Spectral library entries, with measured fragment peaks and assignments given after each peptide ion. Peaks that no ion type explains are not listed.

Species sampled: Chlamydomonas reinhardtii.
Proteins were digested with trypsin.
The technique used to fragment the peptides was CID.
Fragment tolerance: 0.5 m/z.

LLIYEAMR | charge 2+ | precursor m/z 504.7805
199.29 0.18 a2,
227.27 0.34 b2,
306.25 0.04 y2,
340.35 0.14 b3,
377.25 0.10 y3,
391.93 0.24 y6^2+,
495.95 0.12 precursor-18^2+,
632.41 0.03 b5,
669.31 0.60 y5,
670.29 0.20 y5 M+1,
703.45 0.03 b6,
782.39 1.00 y6,
783.30 0.44 y6 M+1,
895.43 0.04 y7
Posterior probability: 0.95

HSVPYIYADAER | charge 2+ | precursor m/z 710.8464
225.12 0.07 b2,
306.24 0.04 b3-18,
324.24 0.10 b3,
375.20 0.07 y3,
421.16 0.02 b4,
549.38 0.05 y9^2+,
561.28 0.06 y5,
697.39 0.02 b6,
701.69 0.72 precursor-18^2+,
724.33 0.06 y6,
837.39 0.02 y7,
1000.50 0.03 y8,
1046.53 0.06 b9,
1097.53 1.00 y9,
1098.48 0.40 y9 M+1,
1196.65 0.20 y10,
1197.62 0.09 y10 M+1,
1283.63 0.09 y11,
1284.61 0.05 y11 M+1
Posterior probability: 0.99